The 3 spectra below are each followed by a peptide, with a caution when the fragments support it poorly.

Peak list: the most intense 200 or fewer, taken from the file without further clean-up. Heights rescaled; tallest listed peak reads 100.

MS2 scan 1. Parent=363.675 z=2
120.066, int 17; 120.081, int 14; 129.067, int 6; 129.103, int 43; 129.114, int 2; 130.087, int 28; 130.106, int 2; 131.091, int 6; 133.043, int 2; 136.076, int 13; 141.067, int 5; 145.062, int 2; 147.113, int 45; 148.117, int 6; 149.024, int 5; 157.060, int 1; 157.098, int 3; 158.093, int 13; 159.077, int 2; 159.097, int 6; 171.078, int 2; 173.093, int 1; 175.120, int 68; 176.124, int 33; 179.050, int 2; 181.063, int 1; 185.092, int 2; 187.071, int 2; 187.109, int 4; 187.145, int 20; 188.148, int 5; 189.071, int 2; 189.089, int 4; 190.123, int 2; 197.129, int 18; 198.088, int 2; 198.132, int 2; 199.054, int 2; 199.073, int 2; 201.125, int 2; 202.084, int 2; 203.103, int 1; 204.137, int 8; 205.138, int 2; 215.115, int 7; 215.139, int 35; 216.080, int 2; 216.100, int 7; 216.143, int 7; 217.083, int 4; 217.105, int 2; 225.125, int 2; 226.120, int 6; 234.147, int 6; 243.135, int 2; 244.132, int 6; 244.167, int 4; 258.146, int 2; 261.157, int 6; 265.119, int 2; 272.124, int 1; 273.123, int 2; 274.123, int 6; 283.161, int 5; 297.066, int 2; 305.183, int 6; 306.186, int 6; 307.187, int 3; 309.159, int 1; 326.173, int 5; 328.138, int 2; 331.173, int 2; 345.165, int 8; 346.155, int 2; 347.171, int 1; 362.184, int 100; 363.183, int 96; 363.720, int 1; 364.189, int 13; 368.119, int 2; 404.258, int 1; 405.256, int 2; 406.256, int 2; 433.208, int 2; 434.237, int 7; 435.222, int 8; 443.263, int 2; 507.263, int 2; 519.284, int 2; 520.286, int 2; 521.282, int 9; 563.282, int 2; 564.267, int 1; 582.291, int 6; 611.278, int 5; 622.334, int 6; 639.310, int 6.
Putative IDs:
* SGFSNSK	75%
Fragment assignments: 147.113: y1, 234.147: y2, 435.222: y4, 582.291: y5, 639.310: y6, 145.062: b2, 129.103: y1-H2O, 130.087: y1-NH3, 564.267: y5-H2O, 274.123: b3-H2O, 120.081: immonium F, 130.106: y1-H2O iso1, 131.091: y1-NH3 iso1, 148.117: y1 iso1

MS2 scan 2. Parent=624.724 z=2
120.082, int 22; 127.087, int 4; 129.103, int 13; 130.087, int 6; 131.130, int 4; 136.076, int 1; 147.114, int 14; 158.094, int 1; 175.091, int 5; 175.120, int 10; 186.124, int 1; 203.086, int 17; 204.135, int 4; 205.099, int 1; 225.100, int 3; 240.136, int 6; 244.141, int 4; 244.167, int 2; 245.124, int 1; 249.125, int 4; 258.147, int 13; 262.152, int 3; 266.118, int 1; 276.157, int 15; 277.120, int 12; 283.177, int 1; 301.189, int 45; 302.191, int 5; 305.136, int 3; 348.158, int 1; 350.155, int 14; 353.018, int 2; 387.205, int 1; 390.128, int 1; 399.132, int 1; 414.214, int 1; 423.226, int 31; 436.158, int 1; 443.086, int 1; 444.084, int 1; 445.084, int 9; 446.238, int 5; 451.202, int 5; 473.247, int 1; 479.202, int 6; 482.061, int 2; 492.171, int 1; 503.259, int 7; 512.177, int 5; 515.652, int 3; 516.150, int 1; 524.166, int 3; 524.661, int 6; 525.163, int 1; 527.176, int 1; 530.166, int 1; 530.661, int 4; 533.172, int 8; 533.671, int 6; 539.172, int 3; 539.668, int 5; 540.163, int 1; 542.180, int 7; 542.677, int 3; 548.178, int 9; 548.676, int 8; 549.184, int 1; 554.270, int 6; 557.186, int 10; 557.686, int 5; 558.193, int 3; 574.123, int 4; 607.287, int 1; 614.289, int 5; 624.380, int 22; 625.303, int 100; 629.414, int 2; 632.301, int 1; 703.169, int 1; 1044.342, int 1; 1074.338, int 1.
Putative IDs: none found

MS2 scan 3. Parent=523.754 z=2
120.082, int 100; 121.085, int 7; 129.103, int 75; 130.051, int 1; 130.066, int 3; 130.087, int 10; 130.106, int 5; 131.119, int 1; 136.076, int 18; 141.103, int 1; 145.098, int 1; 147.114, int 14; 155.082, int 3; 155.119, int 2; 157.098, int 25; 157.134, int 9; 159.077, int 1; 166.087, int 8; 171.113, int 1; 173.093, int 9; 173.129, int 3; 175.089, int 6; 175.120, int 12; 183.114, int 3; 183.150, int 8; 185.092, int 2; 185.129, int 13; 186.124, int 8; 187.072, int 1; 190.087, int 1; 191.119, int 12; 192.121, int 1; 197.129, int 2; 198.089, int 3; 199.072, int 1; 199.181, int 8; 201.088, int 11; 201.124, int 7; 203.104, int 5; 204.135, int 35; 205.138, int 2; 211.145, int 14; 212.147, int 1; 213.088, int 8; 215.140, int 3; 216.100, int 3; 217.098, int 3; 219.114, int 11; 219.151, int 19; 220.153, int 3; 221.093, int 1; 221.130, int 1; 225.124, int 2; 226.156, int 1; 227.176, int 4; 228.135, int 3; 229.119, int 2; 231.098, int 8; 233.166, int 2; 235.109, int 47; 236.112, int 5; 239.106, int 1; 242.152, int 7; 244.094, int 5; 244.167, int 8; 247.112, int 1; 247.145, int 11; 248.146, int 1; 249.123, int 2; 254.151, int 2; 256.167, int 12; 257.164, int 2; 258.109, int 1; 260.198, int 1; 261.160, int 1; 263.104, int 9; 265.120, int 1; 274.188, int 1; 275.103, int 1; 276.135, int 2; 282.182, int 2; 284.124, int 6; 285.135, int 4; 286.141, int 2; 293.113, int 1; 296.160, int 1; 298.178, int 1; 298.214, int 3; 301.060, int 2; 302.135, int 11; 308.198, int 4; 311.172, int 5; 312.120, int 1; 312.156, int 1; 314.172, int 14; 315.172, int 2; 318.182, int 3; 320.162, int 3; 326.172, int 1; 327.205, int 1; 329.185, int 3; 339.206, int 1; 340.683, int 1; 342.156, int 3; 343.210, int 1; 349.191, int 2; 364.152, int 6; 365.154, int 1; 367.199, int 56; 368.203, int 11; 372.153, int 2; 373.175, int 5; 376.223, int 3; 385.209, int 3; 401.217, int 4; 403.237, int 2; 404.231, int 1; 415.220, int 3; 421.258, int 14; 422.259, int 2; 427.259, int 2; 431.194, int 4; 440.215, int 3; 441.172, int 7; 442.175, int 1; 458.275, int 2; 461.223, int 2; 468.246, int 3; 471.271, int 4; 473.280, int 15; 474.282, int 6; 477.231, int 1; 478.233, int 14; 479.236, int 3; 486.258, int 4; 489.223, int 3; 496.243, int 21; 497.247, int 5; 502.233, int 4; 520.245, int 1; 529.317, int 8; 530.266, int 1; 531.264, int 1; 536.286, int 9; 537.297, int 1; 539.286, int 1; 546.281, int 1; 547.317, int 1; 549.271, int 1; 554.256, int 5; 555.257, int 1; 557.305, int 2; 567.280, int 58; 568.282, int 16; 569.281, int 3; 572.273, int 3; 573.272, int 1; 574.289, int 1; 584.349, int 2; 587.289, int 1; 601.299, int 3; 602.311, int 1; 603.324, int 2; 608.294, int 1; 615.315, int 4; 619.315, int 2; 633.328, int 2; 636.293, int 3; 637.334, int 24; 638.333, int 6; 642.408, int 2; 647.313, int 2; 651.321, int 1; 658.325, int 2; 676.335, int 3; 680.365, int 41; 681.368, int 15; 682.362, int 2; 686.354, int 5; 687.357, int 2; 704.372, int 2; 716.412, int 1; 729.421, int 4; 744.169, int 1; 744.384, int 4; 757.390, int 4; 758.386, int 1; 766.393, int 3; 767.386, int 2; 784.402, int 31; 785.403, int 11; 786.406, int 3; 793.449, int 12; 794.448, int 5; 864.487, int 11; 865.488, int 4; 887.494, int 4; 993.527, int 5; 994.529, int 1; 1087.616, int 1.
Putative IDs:
* DFFTDFVR	70%
Fragment assignments: 175.120: y1, 274.188: y2, 421.258: y3, 536.286: y4, 637.334: y5, 784.402: y6, 263.104: b2, 257.164: y2-NH3, 404.231: y3-NH3, 766.393: y6-H2O, 235.109: a2, 364.152: internal FTD, 120.082: immonium F, 121.085: immonium F iso1, 236.112: a2 iso1, 365.154: internal FTD iso1, 422.259: y3 iso1, 638.333: y5 iso1, 785.403: y6 iso1, 786.406: y6 iso2

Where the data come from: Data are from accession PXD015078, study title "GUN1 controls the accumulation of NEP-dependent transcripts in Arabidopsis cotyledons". The sample was sourced from Arabidopsis thaliana. Proteins were cut into peptides with trypsin. Measured on Q Exactive.